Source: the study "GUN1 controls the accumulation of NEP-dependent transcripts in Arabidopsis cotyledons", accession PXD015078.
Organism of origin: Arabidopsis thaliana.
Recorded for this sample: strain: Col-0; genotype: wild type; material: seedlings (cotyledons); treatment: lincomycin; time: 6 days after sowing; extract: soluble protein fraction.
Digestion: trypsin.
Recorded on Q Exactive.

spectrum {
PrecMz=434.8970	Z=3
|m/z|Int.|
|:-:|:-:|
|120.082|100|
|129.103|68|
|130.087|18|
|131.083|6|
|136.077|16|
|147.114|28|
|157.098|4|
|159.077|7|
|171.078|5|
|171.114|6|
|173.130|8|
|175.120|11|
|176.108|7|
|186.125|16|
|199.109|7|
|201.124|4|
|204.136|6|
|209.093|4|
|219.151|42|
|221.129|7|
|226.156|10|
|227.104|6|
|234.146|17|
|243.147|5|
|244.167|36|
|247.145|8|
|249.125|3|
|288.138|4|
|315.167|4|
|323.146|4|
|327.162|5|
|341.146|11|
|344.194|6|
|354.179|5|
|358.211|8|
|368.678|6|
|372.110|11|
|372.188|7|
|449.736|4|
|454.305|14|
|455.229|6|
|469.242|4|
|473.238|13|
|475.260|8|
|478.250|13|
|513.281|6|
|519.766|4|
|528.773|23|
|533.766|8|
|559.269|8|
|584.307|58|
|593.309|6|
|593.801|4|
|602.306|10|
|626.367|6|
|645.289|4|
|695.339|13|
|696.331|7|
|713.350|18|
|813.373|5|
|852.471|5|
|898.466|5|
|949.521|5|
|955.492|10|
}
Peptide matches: {"VFTGGKEPENPK": "99%"}
Modifications: none | Formula: C58H91N15O19 | Calculated mass: 1301.6616 Da | Error: +5.8 ppm | Backbone bonds with an ion: 9 of 11 | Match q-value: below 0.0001 | Neutral mass: 1301.669 Da | Residues whose order the peaks leave open: G5-K6, P8-E9
Peak labels: {"120.08": "Imm-F", "129.10": "y(1)-H2O", "584.31": "y(5)", "219.15": "a(2)", "244.17": "y(2)", "147.11": "y(1)", "528.77": "y(10)(2+)", "713.35": "y(6)", "130.09": "y(1)-NH3", "186.13": "int GK", "473.24": "b(9)(2+)", "695.34": "y(6)-H2O", "478.25": "y(9)(2+)", "341.15": "int PEN", "955.49": "y(9)", "226.16": "y(2)-H2O", "602.31": "y(11)(2+)", "358.21": "y(3)", "247.15": "b(2)", "221.13": "int FT-CO", "696.33": "y(6)-NH3", "159.08": "int TG", "372.19": "int GGKE", "199.11": "int EP-CO", "593.31": "y(11)-H2O(2+)", "131.08": "int TG-CO", "227.10": "int EP", "344.19": "int TGGK", "243.15": "int GGK", "898.47": "y(8)", "449.74": "y(8)(2+)", "469.24": "y(4)-H2O", "519.77": "y(10)-H2O(2+)", "315.17": "int GKE", "209.09": "int EP-H2O", "593.80": "y(11)-NH3(2+)", "249.13": "int FT"}